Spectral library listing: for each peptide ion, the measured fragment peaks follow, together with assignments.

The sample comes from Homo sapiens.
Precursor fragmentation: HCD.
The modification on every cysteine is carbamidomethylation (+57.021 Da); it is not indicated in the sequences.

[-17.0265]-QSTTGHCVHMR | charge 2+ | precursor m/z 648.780
195.087	3	int GH
282.108	3	b3-H2O
298.095	3	int HC
306.159	27	y2
337.148	3	?
365.145	4	?
383.155	16	b4-H2O
397.162	4	int HCV
400.192	4	?
420.190	42	y6 2+
426.191	3	y3-NH3
431.183	4	?
440.177	3	b5-H2O
443.161	3	?
443.219	56	y3
448.702	27	y7 2+
496.204	9	b9 2+
499.225	15	y8 2+
542.288	39	y4
549.751	8	y9 2+
550.250	11	y9 2+ M+1
550.742	4	?
559.772	8	?
564.292	7	?
567.252	33	a6
577.276	11	?
581.782	7	?
594.277	4	?
594.774	4	?
595.246	25	b6
596.352	4	?
599.812	3	?
612.274	3	?
618.262	4	?
618.762	4	?
626.772	3	?
630.771	10	?
639.309	3	?
639.780	38	precursor-H2O 2+
640.273	36	precursor-NH3 2+
644.054	4	?
644.559	4	?
685.289	8	y5-NH3
691.008	7	?
691.341	4	?
700.340	29	?
700.675	18	?
701.018	7	?
702.318	100	y5
727.282	16	a7
746.028	8	?
746.357	9	?
755.274	24	b7
763.336	3	?
826.352	3	a8
836.343	3	b8-H2O
839.377	33	y6
854.346	16	b8
896.393	46	y7
963.406	4	a9
991.407	19	b9
997.444	4	y8
1037.505	3	?
1122.440	4	b10
Posterior probability: 0.99

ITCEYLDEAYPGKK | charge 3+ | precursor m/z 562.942
120.081	24	?
129.066	9	?
129.102	33	y1-H2O
133.043	10	imm(C(cam))
136.076	62	imm(Y)
142.123	9	?
147.113	11	y1
157.134	8	?
171.076	14	?
173.128	10	?
175.119	10	?
185.128	21	?
186.123	42	?
187.144	24	a2
199.071	5	?
201.123	13	?
214.118	26	?
215.139	16	b2
216.098	32	?
221.092	12	?
262.085	23	?
283.176	24	int PGK
285.156	12	?
290.079	22	?
299.171	100	?
304.138	9	?
334.140	9	?
353.217	5	?
362.204	15	?
370.244	45	?
390.208	11	?
391.129	11	int TCE
397.208	16	?
398.239	31	?
429.282	87	y4
433.207	16	?
453.142	19	int CEY
489.277	20	?
504.211	7	b4
514.709	8	?
548.282	22	?
567.311	36	?
588.342	10	?
592.347	17	y5
636.347	19	?
647.349	31	?
663.381	19	y6
667.275	11	b5
693.368	82	?
731.354	12	?
736.842	11	y12 2+
746.422	20	?
747.414	9	?
752.387	9	?
767.376	9	?
787.361	9	y13 2+
792.423	14	y7
793.413	31	?
895.444	32	?
896.434	16	?
907.451	28	y8
909.474	21	?
1020.537	12	y9
1183.607	13	y10
Posterior probability: 0.99

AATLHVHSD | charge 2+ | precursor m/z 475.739
110.072	62	imm(H)
115.087	52	a2
129.103	36	?
136.076	20	?
143.082	59	b2
147.114	13	?
159.113	12	?
167.056	12	?
175.120	10	?
185.165	37	?
187.145	21	int TL-CO
195.089	11	?
199.108	12	?
203.067	10	y2-H2O
213.160	29	?
215.139	17	int TL
221.079	57	y2
225.044	33	?
226.120	18	b3-H2O
235.120	13	?
237.135	17	int HV
239.096	65	?
244.130	61	b3
245.077	75	?
249.597	9	?
258.109	18	?
263.089	9	?
288.632	9	y5-H2O 2+
295.105	21	?
297.635	37	y5 2+
299.062	33	?
301.143	17	?
309.168	10	?
313.114	12	?
331.680	11	?
340.128	17	y3-H2O
343.202	12	?
352.203	11	?
354.178	31	y6 2+
356.185	14	?
358.138	91	y3
361.196	10	?
363.394	9	?
369.123	46	?
375.234	16	?
395.697	33	y7-H2O 2+
404.702	41	y7 2+
431.714	9	?
451.267	14	int TLHV
454.981	10	?
457.205	17	y4
458.219	10	?
466.734	13	precursor-H2O 2+
467.234	15	precursor-NH3 2+
576.262	17	y5-H2O
593.267	11	?
593.348	12	b6
594.263	100	y5
595.277	14	?
707.352	53	y6
734.331	36	?
790.391	11	y7-H2O
808.393	53	y7
835.369	14	?
Posterior probability: 0.99

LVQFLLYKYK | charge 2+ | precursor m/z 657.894
112.226	4	?
120.081	16	imm(F)
124.040	5	?
125.947	5	?
129.102	18	y1-H2O
147.112	8	y1
148.165	5	?
163.811	7	?
185.165	100	a2
210.272	6	?
213.160	40	b2
228.135	8	int VQ
248.140	9	?
249.126	9	?
261.158	9	int FL
284.010	14	?
285.139	7	?
292.165	20	y2-H2O
310.177	19	y2
315.040	51	?
341.218	38	b3
374.246	11	int FLL
426.882	9	?
438.274	21	y3
485.275	16	?
496.990	33	?
539.009	10	?
542.815	34	?
543.307	20	y8-NH3 2+
601.338	41	y4
714.424	38	y5
715.418	21	?
737.450	10	?
827.508	45	y6
974.573	61	y7
1037.511	13	?
1085.612	38	y8-NH3
1102.629	56	y8
Posterior probability: 0.99

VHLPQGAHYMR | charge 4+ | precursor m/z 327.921
93.045	4	?
101.071	13	imm(Q)
110.072	100	imm(H)
112.087	3	imm(R-NH3)
115.087	6	?
116.071	5	?
120.081	5	?
129.102	4	?
130.087	3	?
136.075	6	imm(Y)
138.066	5	?
147.113	2	?
158.092	6	y1-NH3
164.118	4	?
166.061	17	?
173.129	13	?
175.119	32	y1
178.134	3	?
181.108	3	int AH-CO
209.104	4	int AH
209.138	7	a2
211.180	3	?
219.112	2	?
220.107	15	?
223.155	11	int HL-CO
226.118	2	int PQ
228.650	8	?
232.651	2	?
237.134	91	b2
248.114	6	?
251.150	11	int HL
261.135	6	?
266.123	7	int GAH
267.115	6	?
273.134	3	int HY-CO
279.145	4	?
289.134	4	y2-NH3
301.130	5	int HY
303.644	51	y4 2+
306.159	26	y2
332.208	6	b3-H2O
339.163	8	y5 2+
349.161	23	?
350.156	10	?
350.218	84	b3
359.240	3	?
361.198	3	?
367.673	27	y6 2+
376.199	9	?
377.156	15	?
398.194	4	?
398.860	2	?
422.696	6	?
423.189	53	y7-NH3 2+
448.713	4	?
452.194	4	y3-NH3
456.293	12	?
462.711	20	?
464.297	4	?
469.223	62	y3
471.221	4	?
512.223	4	?
540.220	4	?
606.282	11	y4
Posterior probability: 0.99